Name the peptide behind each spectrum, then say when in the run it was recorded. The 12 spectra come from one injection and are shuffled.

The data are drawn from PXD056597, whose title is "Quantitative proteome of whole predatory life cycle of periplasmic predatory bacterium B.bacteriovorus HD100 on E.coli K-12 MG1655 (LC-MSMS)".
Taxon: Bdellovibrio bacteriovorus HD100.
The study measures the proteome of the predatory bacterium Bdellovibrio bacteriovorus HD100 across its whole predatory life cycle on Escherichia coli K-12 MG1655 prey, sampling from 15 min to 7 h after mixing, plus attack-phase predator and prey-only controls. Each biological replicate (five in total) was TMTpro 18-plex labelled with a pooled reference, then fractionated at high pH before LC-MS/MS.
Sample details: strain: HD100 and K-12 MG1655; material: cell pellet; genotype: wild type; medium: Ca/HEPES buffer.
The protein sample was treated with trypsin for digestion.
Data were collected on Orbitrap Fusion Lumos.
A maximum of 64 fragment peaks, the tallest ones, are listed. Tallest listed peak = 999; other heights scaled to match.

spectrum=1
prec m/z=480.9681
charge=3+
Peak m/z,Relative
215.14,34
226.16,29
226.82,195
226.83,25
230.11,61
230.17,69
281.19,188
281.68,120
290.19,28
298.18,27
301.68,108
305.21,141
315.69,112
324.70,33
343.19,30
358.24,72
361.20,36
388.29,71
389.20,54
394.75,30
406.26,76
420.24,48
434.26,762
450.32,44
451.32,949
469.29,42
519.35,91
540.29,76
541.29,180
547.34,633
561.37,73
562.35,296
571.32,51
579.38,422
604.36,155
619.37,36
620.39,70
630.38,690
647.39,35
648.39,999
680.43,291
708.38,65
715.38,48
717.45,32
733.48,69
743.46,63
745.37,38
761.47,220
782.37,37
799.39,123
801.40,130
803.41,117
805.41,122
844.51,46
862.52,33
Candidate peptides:
1. [TMTpro]-EITLTQK[TMTpro] (99%)
Peak annotations: 451.32: y1, 226.16: y1++, 579.38: y2, 290.19: y2++, 680.43: y3, 434.26: b1, 547.34: b2, 648.39: b3, 761.47: b4, 862.52: b5, 561.37: y2-H2O, 562.35: y2-NH3, 281.68: y2-NH3++, 630.38: b3-H2O, 743.46: b4-H2O, 844.51: b5-H2O, 406.26: a1, 519.35: a2, 620.39: a3, 733.48: a4, 215.14: int. IT, 230.11: int. TQ, 305.21: intact tag
tR = 58.0 min

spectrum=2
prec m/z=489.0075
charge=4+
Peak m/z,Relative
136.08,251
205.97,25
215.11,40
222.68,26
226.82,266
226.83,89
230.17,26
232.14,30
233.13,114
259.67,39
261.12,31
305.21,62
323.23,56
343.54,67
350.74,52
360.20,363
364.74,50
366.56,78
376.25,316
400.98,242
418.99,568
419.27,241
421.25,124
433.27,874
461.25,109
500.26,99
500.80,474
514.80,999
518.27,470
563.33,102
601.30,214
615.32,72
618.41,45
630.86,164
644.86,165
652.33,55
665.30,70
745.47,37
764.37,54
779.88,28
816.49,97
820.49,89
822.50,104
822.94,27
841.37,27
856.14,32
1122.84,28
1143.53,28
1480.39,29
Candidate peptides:
1. [TMTpro]-GRPLHYPYM[Oxidation]GTGAGR (99%)
Peak annotations: 232.14: y2, 360.20: y4, 461.25: y5, 518.27: y6, 665.30: y7, 259.67: b2++, 364.74: b4++, 433.27: b5++, 514.80: b6++, 343.54: b6+++, 563.33: b7++, 644.86: b8++, 215.11: y2-NH3, 500.26: y6-H2O, 601.30: y7-CH4SO, 764.37: y8-CH4SO, 233.13: int. YP-CO, 261.12: int. YP, 136.08: imm. Y, 305.21: intact tag
tR = 37.6 min

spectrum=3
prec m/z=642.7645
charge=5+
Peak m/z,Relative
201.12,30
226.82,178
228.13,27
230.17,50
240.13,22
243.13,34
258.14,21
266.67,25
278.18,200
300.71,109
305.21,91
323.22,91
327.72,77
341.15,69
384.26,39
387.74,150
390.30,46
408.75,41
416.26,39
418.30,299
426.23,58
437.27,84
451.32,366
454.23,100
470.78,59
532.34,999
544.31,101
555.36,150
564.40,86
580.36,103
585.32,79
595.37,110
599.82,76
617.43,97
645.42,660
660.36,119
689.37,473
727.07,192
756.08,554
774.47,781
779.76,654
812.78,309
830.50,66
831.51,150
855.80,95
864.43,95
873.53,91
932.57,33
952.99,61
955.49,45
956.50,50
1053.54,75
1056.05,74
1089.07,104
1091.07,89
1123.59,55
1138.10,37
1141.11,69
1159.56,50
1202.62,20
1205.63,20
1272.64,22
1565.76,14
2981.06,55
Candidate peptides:
1. [TMTpro]-LNIEVASISTENK[TMTpro]DRDDHLK[TMTpro] (99%)
Peak annotations: 451.32: y1, 564.40: y2, 408.75: y4++, 544.31: y6++, 660.36: y11+++, 689.37: y12+++, 727.07: y13+++, 756.08: y14+++, 779.76: y15+++, 812.78: y16+++, 855.80: y17+++, 418.30: b1, 532.34: b2, 645.42: b3, 774.47: b4, 873.53: b5, 390.30: a1, 617.43: a3, 201.12: int. SI, 228.13: int. NI, 240.13: int. VAS-H2O, 243.13: int. IE, 258.14: int. VAS, 305.21: intact tag
tR = 65.4 min

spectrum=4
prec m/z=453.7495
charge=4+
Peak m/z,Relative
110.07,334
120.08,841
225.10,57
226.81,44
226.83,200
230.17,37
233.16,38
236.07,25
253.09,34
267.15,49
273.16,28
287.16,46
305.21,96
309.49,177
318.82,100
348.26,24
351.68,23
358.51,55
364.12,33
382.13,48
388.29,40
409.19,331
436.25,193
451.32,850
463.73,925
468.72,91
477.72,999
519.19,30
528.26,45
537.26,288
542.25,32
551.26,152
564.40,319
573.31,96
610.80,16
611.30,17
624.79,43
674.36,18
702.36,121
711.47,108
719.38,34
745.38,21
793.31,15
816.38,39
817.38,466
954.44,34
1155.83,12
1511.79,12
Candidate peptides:
1. [TMTpro]-MHEDHFFIK[TMTpro] (99%)
Peak annotations: 451.32: y1, 564.40: y2, 711.47: y3, 436.25: b1, 573.31: b2, 287.16: b2++, 702.36: b3, 351.68: b3++, 817.38: b4, 409.19: b4++, 954.44: b5, 477.72: b5++, 318.82: b5+++, 551.26: b6++, 624.79: b7++, 468.72: b5-H2O++, 542.25: b6-H2O++, 674.36: a3, 225.10: int. DH-CO, 253.09: int. DH, 364.12: int. HED-H2O, 382.13: int. HED, 519.19: int. HEDH, 110.07: imm. H, 120.08: imm. F, 305.21: intact tag
tR = 59.9 min

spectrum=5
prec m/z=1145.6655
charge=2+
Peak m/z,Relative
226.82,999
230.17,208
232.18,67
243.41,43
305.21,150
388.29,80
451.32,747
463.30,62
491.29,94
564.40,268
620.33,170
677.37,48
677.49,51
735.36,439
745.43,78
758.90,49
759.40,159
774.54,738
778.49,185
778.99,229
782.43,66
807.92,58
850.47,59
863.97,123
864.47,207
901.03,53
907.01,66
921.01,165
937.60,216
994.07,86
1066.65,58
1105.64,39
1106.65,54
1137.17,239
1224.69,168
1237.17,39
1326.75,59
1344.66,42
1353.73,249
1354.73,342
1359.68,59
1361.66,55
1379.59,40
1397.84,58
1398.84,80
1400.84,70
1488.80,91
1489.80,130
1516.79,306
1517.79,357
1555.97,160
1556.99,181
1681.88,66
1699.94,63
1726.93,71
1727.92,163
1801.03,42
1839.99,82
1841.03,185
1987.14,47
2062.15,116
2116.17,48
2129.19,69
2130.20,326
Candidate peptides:
1. [TMTpro]-WEDGK[TMTpro]EYPLIK[TMTpro] (99%)
Peak annotations: 451.32: y1, 564.40: y2, 677.49: y3, 774.54: y4, 937.60: y5, 1066.65: y6, 1555.97: y8, 778.49: y8++, 491.29: b1, 620.33: b2, 735.36: b3, 1224.69: b5, 1353.73: b6, 1516.79: b7, 758.90: b7++, 1726.93: b9, 863.97: b9++, 463.30: a1, 1488.80: a7, 782.43: int. GK[TMTpro]EY, 305.21: intact tag, 778.99: y8++ isotope, 864.47: b9++ isotope, 1354.73: b6 isotope, 1489.80: a7 isotope, 1517.79: b7 isotope
tR = 72.2 min

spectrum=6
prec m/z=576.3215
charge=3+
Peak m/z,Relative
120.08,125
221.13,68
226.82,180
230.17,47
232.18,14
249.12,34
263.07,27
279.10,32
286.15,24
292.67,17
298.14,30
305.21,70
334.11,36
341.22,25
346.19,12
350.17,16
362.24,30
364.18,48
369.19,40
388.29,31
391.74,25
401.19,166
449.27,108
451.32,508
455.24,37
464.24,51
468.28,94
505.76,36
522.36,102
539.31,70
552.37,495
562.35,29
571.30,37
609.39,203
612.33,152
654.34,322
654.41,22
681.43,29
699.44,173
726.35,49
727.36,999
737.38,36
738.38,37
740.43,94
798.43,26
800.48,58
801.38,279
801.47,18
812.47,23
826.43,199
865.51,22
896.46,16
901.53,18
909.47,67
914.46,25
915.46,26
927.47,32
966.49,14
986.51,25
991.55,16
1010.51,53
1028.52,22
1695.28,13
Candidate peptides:
1. [TMTpro]-GSYDVTTFTK[TMTpro] (99%)
Peak annotations: 451.32: y1, 552.37: y2, 699.44: y3, 800.48: y4, 901.53: y5, 362.24: b1, 449.27: b2, 612.33: b3, 727.36: b4, 826.43: b5, 927.47: b6, 1028.52: b7, 681.43: y3-H2O, 341.22: y3-H2O++, 391.74: y4-H2O++, 909.47: b6-H2O, 1010.51: b7-H2O, 798.43: a5, 221.13: int. TF-CO, 249.12: int. TF, 279.10: int. YD, 350.17: int. TTF, 120.08: imm. F, 305.21: intact tag
Probably mixed in: [TMTpro]-YADM[Oxidation]LAMSAK[TMTpro]/3 at m/z 575.64, with 522.36: y2, 539.31: b2, 609.39: y3, 654.34: b3, 740.43: y4, 801.38: b4, 914.46: b5
tR = 62.2 min

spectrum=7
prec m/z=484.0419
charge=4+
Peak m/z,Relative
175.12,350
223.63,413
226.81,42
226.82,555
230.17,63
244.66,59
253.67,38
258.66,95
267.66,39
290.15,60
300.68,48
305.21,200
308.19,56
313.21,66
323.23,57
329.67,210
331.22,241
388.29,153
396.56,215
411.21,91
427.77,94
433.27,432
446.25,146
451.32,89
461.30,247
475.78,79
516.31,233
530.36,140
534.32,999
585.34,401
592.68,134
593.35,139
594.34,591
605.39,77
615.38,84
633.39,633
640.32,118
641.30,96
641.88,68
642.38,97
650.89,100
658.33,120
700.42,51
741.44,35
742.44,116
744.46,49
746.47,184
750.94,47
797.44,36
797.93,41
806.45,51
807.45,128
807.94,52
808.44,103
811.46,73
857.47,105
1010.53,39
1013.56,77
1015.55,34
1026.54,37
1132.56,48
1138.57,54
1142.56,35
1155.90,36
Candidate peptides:
1. [TMTpro]-QTVLPK[TMTpro]PDDRR (99%)
Peak annotations: 175.12: y1, 331.22: y2, 446.25: y3, 223.63: y3++, 658.33: y5, 329.67: y5++, 594.34: y7++, 396.56: y7+++, 650.89: y8++, 700.42: y9++, 750.94: y10++, 433.27: b1, 534.32: b2, 633.39: b3, 746.47: b4, 744.46: b8++, 313.21: y2-H2O, 640.32: y5-H2O, 641.30: y5-NH3, 585.34: y7-H2O++, 641.88: y8-H2O++, 642.38: y8-NH3++, 516.31: b2-H2O, 615.38: b3-H2O, 605.39: a3, 530.36: int. PK[TMTpro], 742.44: int. PK[TMTpro]PD, 857.47: int. PK[TMTpro]PDD, 305.21: intact tag
tR = 43.8 min

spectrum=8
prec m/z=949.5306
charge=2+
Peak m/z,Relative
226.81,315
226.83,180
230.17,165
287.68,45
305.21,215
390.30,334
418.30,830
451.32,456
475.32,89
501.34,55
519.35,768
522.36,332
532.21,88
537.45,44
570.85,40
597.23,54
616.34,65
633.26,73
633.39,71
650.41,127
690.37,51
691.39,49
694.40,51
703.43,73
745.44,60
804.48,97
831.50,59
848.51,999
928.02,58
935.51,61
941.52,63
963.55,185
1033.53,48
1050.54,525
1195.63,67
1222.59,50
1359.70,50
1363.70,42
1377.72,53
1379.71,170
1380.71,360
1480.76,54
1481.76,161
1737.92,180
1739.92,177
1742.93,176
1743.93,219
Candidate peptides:
1. [TMTpro]-ITPSTMDPTQAK[TMTpro] (99%)
Peak annotations: 451.32: y1, 522.36: y2, 650.41: y3, 848.51: y5, 963.55: y6, 1195.63: y8, 1379.71: y10, 1480.76: y11, 418.30: b1, 519.35: b2, 703.43: b4, 804.48: b5, 935.51: b6, 1050.54: b7, 633.39: y3-NH3, 831.50: y5-NH3, 501.34: b2-H2O, 390.30: a1, 532.21: int. PSTMD, 305.21: intact tag
tR = 59.2 min

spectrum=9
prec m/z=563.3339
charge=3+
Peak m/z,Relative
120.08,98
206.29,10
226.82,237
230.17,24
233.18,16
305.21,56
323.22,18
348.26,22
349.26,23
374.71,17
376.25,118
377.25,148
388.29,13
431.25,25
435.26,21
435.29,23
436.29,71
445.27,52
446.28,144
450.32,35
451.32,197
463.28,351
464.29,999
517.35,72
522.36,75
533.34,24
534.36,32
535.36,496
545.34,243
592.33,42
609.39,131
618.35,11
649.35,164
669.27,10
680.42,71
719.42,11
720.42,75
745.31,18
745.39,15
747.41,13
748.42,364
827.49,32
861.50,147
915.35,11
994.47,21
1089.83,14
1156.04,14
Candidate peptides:
1. [TMTpro]-TADGVIFASAK[TMTpro] (98%)
Peak annotations: 451.32: y1, 522.36: y2, 609.39: y3, 680.42: y4, 827.49: y5, 592.33: b3, 649.35: b4, 748.42: b5, 861.50: b6, 720.42: a5, 120.08: imm. F, 305.21: intact tag
tR = 66.9 min

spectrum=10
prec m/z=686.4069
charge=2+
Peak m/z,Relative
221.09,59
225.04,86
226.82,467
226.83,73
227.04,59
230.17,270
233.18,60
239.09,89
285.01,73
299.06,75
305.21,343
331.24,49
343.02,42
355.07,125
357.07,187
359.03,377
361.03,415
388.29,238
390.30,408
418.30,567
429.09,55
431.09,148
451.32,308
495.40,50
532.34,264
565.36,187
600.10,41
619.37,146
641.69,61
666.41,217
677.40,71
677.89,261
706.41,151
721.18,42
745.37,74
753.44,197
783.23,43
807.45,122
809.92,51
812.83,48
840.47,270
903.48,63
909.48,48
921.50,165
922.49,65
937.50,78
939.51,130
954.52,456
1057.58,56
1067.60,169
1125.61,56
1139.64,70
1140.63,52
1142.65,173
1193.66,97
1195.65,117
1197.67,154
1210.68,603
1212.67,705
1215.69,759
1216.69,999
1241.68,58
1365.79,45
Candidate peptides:
1. [TMTpro]-INSSTNK[TMTpro] (99%)
Peak annotations: 451.32: y1, 565.36: y2, 666.41: y3, 753.44: y4, 840.47: y5, 954.52: y6, 418.30: b1, 532.34: b2, 619.37: b3, 706.41: b4, 807.45: b5, 921.50: b6, 937.50: y6-NH3, 903.48: b6-H2O, 390.30: a1, 677.40: parent-H2O++, 677.89: parent-NH3++, 305.21: intact tag
tR = 39.0 min

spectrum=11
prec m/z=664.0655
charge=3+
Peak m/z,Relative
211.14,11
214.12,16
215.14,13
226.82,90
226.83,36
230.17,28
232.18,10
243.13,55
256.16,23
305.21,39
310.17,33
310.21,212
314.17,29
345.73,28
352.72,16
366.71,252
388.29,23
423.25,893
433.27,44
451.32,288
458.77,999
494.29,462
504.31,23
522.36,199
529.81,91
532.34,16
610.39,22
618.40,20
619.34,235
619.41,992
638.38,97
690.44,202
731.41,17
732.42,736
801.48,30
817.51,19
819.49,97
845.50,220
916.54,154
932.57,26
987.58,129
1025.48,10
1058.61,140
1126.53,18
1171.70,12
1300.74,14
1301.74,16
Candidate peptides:
1. [TMTpro]-QADLLAAALEAPAK[TMTpro] (99%)
Peak annotations: 451.32: y1, 522.36: y2, 619.41: y3, 310.21: y3++, 690.44: y4, 345.73: y4++, 819.49: y5, 932.57: y6, 433.27: b1, 504.31: b2, 619.34: b3, 732.42: b4, 845.50: b5, 916.54: b6, 987.58: b7, 1058.61: b8, 1171.70: b9, 1300.74: b10, 801.48: y5-H2O, 817.51: a5, 214.12: int. AAA, 215.14: int. LE-CO, 243.13: int. LE, 256.16: int. LAA, 314.17: int. ALE, 305.21: intact tag, 1301.74: b10 isotope
tR = 83.7 min

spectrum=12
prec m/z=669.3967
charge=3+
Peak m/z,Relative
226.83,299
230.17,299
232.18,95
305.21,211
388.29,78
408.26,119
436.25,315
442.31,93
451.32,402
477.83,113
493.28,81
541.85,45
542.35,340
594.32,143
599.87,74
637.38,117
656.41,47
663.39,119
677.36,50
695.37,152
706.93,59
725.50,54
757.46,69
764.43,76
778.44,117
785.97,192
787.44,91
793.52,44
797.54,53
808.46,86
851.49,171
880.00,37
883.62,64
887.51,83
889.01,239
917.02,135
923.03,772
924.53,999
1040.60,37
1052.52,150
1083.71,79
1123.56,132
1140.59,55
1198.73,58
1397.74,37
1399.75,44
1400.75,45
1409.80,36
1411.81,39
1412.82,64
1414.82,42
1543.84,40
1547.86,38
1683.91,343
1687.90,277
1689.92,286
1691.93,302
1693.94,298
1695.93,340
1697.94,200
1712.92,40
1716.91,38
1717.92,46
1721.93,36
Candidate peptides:
1. [TMTpro]-MGTTLDEAK[TMTpro]K[TMTpro] (99%)
Peak annotations: 451.32: y1, 883.62: y2, 442.31: y2++, 477.83: y3++, 1083.71: y4, 542.35: y4++, 1198.73: y5, 599.87: y5++, 656.41: y6++, 706.93: y7++, 757.46: y8++, 785.97: y9++, 436.25: b1, 493.28: b2, 594.32: b3, 695.37: b4, 808.46: b5, 1052.52: b7, 1123.56: b8, 778.44: b9++, 677.36: b4-H2O, 408.26: a1, 663.39: parent-H2O+++, 305.21: intact tag
tR = 54.4 min